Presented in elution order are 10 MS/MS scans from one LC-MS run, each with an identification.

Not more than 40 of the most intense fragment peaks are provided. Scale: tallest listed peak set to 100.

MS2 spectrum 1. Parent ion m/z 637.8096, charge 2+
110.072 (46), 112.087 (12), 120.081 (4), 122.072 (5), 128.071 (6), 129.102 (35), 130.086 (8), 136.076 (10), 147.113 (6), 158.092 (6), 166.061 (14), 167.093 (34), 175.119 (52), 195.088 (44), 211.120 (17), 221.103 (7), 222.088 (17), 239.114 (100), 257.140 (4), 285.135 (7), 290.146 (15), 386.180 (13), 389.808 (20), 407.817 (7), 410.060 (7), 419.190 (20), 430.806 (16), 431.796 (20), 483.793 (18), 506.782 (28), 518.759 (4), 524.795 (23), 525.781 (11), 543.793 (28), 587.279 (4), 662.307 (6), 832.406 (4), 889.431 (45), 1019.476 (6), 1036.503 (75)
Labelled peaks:
m/z 110.072: Imm-H
m/z 112.087: Imm-R-17
m/z 120.081: Imm-F
m/z 158.092: y1-17
m/z 175.119: y1
m/z 211.120: a2
m/z 221.103: b2-18
m/z 239.114: b2
m/z 257.140: int. HF-28
m/z 285.135: int. HF
m/z 290.146: y2
m/z 386.180: b3
m/z 419.190: y3
m/z 518.759: y9(2+)
m/z 587.279: y10(2+)
m/z 662.307: y5
m/z 832.406: y7
m/z 889.431: y8
m/z 1019.476: y9-17
m/z 1036.503: y9
Rank 1: THFGGLKDEDR
Estimated confidence: 99%
Formula: C54H83N17O19 | Calculated mass: 1273.6051 Da | Protein's organism: Arabidopsis thaliana | Measured neutral mass: 1273.605 Da

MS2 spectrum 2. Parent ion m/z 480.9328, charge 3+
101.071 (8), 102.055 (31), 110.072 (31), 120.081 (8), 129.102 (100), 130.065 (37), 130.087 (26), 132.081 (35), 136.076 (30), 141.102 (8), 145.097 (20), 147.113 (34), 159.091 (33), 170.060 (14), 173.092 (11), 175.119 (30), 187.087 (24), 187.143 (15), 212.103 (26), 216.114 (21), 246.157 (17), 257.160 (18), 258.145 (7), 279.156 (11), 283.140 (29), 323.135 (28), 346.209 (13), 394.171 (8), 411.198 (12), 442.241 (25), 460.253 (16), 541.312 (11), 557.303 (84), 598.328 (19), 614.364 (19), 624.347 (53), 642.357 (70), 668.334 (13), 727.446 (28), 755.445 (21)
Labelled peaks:
m/z 101.071: Imm-Q
m/z 102.055: Imm-E
m/z 129.102: y1-18
m/z 130.087: y1-17
m/z 147.113: y1
m/z 257.160: y2-18
m/z 258.145: y2-17
m/z 279.156: y5(2+)
m/z 283.140: int. PNA
m/z 346.209: y3
m/z 411.198: int. PNAQ
m/z 442.241: b4
m/z 460.253: y4
m/z 541.312: b5
m/z 557.303: y5
m/z 614.364: a6
m/z 624.347: b6-18
m/z 642.357: b6
m/z 668.334: y6-18
m/z 727.446: a7
m/z 755.445: b7
Rank 1: GIRDVTIEPNAQK
Estimated confidence: 99%
Formula: C61H105N19O21 | Calculated mass: 1439.7732 Da | Protein's organism: Arabidopsis thaliana | Measured neutral mass: 1439.777 Da

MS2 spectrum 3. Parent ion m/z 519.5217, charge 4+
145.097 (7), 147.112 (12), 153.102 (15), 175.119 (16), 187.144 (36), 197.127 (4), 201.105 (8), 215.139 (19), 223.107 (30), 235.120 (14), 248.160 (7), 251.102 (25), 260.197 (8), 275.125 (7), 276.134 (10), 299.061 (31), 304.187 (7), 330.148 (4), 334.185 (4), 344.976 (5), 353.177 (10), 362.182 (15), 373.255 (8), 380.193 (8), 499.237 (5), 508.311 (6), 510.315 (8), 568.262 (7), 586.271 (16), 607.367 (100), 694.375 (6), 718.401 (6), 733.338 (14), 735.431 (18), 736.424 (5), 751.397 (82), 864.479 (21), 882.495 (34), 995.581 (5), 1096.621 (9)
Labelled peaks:
m/z 175.119: y1
m/z 215.139: a2
m/z 235.120: int. PH
m/z 275.125: int. HH
m/z 276.134: int. FQ
m/z 304.187: y5(2+)
m/z 330.148: int. PMT
m/z 334.185: int. PHV
m/z 362.182: b3-18
m/z 373.255: y3
m/z 380.193: b3
m/z 499.237: b4-18
m/z 510.315: y4
m/z 586.271: b5-18
m/z 607.367: y5
m/z 718.401: y6-17
m/z 733.338: b6-18
m/z 735.431: y6
m/z 882.495: y7
m/z 995.581: y8
m/z 1096.621: y9
Rank 1: EIHHSFPMTLFQPHVVR
Estimated confidence: 99%
Formula: C96H143N27O23S | Calculated mass: 2074.0571 Da | Measured neutral mass: 2074.058 Da

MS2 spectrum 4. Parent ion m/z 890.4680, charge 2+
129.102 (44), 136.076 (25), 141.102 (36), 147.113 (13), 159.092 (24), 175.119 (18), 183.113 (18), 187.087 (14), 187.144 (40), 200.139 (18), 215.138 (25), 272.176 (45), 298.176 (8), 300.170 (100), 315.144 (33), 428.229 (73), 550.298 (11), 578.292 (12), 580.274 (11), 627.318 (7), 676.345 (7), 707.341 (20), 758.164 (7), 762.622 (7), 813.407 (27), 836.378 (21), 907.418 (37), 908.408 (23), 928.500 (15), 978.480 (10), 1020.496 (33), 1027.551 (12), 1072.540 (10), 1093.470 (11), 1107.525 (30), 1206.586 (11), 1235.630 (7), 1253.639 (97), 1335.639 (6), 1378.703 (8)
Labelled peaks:
m/z 129.102: y1-18
m/z 147.113: y1
m/z 159.092: Imm-W
m/z 187.144: int. TL-28
m/z 215.138: int. TL
m/z 272.176: a2
m/z 300.170: b2
m/z 315.144: int. WQ
m/z 428.229: b3
m/z 578.292: int. PETLH
m/z 627.318: y11(2+)
m/z 676.345: y6
m/z 813.407: y7
m/z 1027.551: y9
m/z 1235.630: y11-18
m/z 1253.639: y11
Rank 1: LWQVPETLHEEALSK
Estimated confidence: 99%
Formula: C81H126N20O25 | Calculated mass: 1778.9203 Da | Measured neutral mass: 1778.921 Da

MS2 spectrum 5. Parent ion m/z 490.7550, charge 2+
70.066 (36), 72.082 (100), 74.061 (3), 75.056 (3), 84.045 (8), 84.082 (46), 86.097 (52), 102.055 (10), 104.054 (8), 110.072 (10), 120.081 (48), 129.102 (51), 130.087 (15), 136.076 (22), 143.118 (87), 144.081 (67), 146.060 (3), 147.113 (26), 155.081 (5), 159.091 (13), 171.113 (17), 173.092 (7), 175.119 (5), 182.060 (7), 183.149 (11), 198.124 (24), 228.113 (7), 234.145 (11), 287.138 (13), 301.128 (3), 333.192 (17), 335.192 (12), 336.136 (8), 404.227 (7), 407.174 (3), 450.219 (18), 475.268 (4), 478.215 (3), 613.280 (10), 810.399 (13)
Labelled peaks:
m/z 72.082: Imm-V
m/z 84.082: Imm-K-17
m/z 104.054: Imm-M
m/z 120.081: Imm-F
m/z 129.102: y1-18
m/z 130.087: y1-17
m/z 143.118: a2
m/z 147.113: y1
m/z 159.091: Imm-W
m/z 171.113: b2
m/z 333.192: y2
m/z 336.136: int. GFM
m/z 404.227: y3
m/z 407.174: int. GFMA
m/z 475.268: y4
m/z 810.399: y7
Rank 1: AVGFMAAWK
Estimated confidence: 99%
Formula: C47H69N11O10S | Calculated mass: 979.4950 Da | Measured neutral mass: 979.495 Da

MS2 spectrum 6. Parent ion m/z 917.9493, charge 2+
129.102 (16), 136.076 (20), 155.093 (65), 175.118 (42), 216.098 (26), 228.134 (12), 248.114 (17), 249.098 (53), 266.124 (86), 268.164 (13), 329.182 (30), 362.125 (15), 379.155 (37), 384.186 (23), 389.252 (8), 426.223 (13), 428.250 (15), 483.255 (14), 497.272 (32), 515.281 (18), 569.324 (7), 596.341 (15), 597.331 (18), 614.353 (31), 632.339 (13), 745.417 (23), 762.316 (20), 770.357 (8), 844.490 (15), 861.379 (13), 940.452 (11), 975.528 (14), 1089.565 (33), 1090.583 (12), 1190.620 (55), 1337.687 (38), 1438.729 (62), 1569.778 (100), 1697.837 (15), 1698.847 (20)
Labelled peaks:
m/z 175.118: y1
m/z 216.098: int. TN
m/z 228.134: int. IN
m/z 248.114: b2-18
m/z 249.098: b2-17
m/z 266.124: b2
m/z 379.155: b3-18
m/z 389.252: y3
m/z 632.339: y5
m/z 745.417: y6
m/z 844.490: y7
m/z 975.528: y8
m/z 1089.565: y9
m/z 1190.620: y10
m/z 1337.687: y11
m/z 1438.729: y12
m/z 1569.778: y13
m/z 1697.837: y14
m/z 1698.847: y14+i
Rank 1: HQMTFTNMVINETLR
Estimated confidence: 99%
Formula: C78H127N23O24S2 | Calculated mass: 1833.8866 Da | Measured neutral mass: 1833.884 Da

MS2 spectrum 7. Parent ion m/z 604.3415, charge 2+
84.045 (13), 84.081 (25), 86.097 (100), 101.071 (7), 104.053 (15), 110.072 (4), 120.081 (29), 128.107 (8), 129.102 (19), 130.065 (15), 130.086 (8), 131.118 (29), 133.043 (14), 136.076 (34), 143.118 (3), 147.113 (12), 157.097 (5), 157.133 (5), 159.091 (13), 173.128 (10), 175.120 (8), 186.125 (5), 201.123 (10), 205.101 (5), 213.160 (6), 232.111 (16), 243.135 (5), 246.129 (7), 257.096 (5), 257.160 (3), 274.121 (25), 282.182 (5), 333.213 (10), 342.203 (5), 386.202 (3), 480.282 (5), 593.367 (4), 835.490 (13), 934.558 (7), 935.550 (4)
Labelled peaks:
m/z 84.045: Imm-E-18
m/z 84.081: Imm-K-17
m/z 86.097: Imm-L/I
m/z 120.081: Imm-F
m/z 129.102: y1-18
m/z 130.086: y1-17
m/z 133.043: Imm-C(cam)
m/z 147.113: y1
m/z 213.160: int. VL
m/z 243.135: int. LE
m/z 246.129: a2
m/z 274.121: b2
m/z 333.213: y3
m/z 342.203: int. VLE
m/z 480.282: y4
m/z 593.367: y5
m/z 835.490: y7
m/z 934.558: y8
Rank 1: LC(+57.02)VLELFSVK
Estimated confidence: 99%
Formula: C56H94N12O15S | Calculated mass: 1206.6682 Da | Measured neutral mass: 1206.668 Da

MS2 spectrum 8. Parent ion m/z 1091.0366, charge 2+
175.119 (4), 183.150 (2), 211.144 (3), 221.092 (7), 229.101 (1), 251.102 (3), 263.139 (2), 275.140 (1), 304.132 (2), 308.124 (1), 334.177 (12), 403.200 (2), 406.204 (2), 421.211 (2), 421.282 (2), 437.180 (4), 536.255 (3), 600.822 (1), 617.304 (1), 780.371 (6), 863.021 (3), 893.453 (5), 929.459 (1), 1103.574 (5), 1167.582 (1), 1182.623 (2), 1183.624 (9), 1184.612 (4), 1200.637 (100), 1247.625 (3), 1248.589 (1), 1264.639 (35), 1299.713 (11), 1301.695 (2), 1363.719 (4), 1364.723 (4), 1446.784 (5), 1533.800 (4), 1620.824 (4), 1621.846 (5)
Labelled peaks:
m/z 175.119: y1
m/z 221.092: b2
m/z 334.177: b3
m/z 406.204: y4
m/z 421.211: int. GLYS
m/z 421.282: int. PPLI
m/z 617.304: y7-64
m/z 893.453: y9-64
m/z 1167.582: y11
m/z 1200.637: y12-64
m/z 1264.639: y12
m/z 1299.713: y13-64
m/z 1363.719: y13
m/z 1364.723: y13+i
m/z 1446.784: y14-64
m/z 1533.800: y15-64
Rank 1: YGLYSSFVPPLIYAGM(+15.99)GSSR
Estimated confidence: 85%
Formula: C101H149N23O29S | Calculated mass: 2180.0612 Da | Measured neutral mass: 2180.059 Da

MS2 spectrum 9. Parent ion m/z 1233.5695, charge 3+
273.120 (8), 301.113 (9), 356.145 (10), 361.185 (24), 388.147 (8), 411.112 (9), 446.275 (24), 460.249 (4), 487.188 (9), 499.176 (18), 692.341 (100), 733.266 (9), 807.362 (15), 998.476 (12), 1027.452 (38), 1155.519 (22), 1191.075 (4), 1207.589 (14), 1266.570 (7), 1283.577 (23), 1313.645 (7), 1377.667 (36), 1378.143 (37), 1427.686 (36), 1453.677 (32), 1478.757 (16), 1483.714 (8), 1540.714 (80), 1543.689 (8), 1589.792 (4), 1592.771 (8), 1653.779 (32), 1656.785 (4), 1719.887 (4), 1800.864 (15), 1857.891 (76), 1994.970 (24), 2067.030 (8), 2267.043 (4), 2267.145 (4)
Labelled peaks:
m/z 273.120: a4
m/z 301.113: b4
m/z 361.185: y3
m/z 388.147: b5
m/z 460.249: y4
m/z 499.176: b6-18
m/z 692.341: y6
m/z 733.266: b8
m/z 807.362: y7
m/z 1027.452: y9
m/z 1155.519: y10
m/z 1283.577: y11
m/z 1377.667: y26(2+)
m/z 1453.677: y13
m/z 1483.714: y28(2+)
m/z 1540.714: y14
m/z 1653.779: y15
m/z 1800.864: y16
m/z 1857.891: y17
m/z 1994.970: y18
m/z 2267.043: y21
Rank 1: GGDASESEIVSSAELSNAHGFISGLQQGYDTMVGER
Estimated confidence: 99%
Formula: C154H240N44O60S | Calculated mass: 3697.6802 Da | Measured neutral mass: 3697.687 Da

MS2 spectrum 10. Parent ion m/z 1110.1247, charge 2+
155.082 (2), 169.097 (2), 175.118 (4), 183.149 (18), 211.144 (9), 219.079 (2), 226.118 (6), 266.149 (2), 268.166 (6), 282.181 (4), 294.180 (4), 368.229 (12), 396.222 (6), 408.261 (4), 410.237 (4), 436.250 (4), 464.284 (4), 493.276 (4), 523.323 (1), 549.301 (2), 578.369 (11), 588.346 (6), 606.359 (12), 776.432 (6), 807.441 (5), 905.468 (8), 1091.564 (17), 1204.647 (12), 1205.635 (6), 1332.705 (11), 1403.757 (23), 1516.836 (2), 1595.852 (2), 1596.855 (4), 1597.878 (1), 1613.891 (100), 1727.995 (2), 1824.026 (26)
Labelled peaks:
m/z 155.082: int. GP
m/z 169.097: int. PA
m/z 175.118: y1
m/z 183.149: int. PI-28
m/z 211.144: int. PI
m/z 226.118: int. GPA
m/z 266.149: int. PAP
m/z 268.166: int. LGP
m/z 282.181: int. API
m/z 368.229: a5
m/z 396.222: b5
m/z 410.237: int. PIAQ
m/z 493.276: b6
m/z 523.323: int. PIAQL
m/z 549.301: y5
m/z 578.369: a7
m/z 588.346: b7-18
m/z 606.359: b7
m/z 776.432: y7
m/z 807.441: y15(2+)
m/z 905.468: y8
m/z 1091.564: y10
m/z 1204.647: y11
m/z 1332.705: y12
m/z 1403.757: y13
m/z 1516.836: y14
m/z 1595.852: y15-18
m/z 1596.855: y15-17
m/z 1613.891: y15
m/z 1824.026: y17
Rank 1: GLGPAPIPIAQLSVENLSSSIR
Estimated confidence: 99%
Formula: C98H167N27O31 | Calculated mass: 2218.2321 Da | Measured neutral mass: 2218.235 Da

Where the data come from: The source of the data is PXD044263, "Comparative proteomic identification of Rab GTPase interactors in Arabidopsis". The specimen is from Arabidopsis thaliana. Recorded for this sample: strain: Col-0; material: roots; treatment: naphthyl acetic acid; dose: 5 µM; time: 3 days after treatment (17 days growth); medium: 0.3x Murashige and Skoog, 1% sucrose, liquid; extract: anti-GFP co-immunoprecipitation of crosslinked microsomes. Protease: trypsin. Instrument for these spectra: Q Exactive.